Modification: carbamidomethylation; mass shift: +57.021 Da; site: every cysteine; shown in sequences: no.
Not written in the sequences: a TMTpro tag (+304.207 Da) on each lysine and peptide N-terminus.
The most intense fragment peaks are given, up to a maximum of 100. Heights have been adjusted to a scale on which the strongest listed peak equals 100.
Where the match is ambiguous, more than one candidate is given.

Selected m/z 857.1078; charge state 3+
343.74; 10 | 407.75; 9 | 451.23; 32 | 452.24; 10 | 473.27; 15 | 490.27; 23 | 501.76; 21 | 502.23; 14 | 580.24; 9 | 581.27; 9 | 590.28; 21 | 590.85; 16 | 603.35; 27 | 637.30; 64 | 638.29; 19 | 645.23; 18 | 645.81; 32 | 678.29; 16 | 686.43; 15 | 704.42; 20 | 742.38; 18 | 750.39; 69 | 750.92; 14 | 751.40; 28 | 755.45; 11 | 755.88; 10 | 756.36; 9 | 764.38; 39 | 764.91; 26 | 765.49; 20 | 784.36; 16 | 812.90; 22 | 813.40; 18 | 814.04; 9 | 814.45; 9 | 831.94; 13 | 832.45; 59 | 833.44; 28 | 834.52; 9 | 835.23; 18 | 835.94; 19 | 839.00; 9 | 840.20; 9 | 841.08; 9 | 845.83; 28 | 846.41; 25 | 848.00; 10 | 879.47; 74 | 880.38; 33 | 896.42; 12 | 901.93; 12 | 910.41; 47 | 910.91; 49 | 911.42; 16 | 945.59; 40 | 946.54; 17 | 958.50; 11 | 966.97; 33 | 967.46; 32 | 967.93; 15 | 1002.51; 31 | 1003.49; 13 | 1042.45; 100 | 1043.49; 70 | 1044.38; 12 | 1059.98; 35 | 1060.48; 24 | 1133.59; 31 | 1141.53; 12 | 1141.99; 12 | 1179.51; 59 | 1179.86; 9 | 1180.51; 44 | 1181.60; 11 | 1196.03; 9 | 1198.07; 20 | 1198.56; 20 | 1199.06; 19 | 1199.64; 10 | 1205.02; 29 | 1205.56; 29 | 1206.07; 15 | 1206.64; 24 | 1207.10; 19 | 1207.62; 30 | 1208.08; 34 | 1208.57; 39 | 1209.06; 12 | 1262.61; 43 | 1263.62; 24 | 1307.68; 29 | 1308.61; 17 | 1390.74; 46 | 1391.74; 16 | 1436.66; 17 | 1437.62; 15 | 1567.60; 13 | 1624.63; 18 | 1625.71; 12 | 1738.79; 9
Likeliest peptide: GQLTQLGMEQHYELGEYIR - very high, 99%
PTMs: only the fixed ones
Molecular formula: C107[13C]7H178N28[15N]2O35S
Mass error: +1.9 ppm
Matched intensity: 59%
Bonds covered: 17 of 18
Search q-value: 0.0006
Precursor neutral mass: 2568.302 Da
Termini: one end was not made by the enzyme
Order not fixed by the main ion series: G1-Q2
Ions assigned: {"1042.45": "y(8)", "879.47": "y(7)", "1043.49": "y(8) M+1", "750.39": "y(6)", "637.30": "y(5)", "832.45": "b(5)", "1179.51": "y(9)", "910.91": "b(13)++", "1390.74": "b(10)", "1262.61": "b(9)", "945.59": "b(6)", "764.38": "b(11)++", "1059.98": "b(16)++", "880.38": "y(7) M+1", "966.97": "b(14)++", "451.23": "y(3)", "1002.51": "b(7)", "1133.59": "b(8)", "1307.68": "y(10)", "845.83": "b(12)++", "833.44": "b(5) M+1", "603.35": "b(3)", "1263.62": "b(9) M+1", "490.27": "b(2)", "812.90": "y(13)++", "590.28": "y(9)++", "1198.07": "b(18)++", "704.42": "b(4)", "638.29": "y(5) M+1", "1624.63": "y(13)", "1308.61": "y(10) M+1", "946.54": "b(6) M+1", "1436.66": "y(11)", "1391.74": "b(10) M+1", "784.36": "y(12)++", "1437.62": "y(11) M+1", "473.27": "b(2)-NH3 or b(6)++", "686.43": "b(4)-H2O", "1003.49": "b(7) M+1", "1567.60": "y(12)", "1141.53": "b(17)++", "1625.71": "y(13) M+1", "755.45": "b(11)-H2O++", "452.24": "y(3) M+1", "580.24": "y(4)"}

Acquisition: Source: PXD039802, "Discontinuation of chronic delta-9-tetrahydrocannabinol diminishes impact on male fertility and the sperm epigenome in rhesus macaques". In terms of species, the sample is from Macaca mulatta. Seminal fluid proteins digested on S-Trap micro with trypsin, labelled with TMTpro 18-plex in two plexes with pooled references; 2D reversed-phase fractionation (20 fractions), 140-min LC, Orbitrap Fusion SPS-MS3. Sample details: run type: fraction series; material: seminal fluid; mixed conditions: pre-THC, moderate THC, heavy THC and post-discontinuation samples plus pooled reference. Protein digestion was performed with trypsin. The spectra were recorded on Orbitrap Fusion. Fragments were measured at unit resolution, so match them within 0.5 m/z.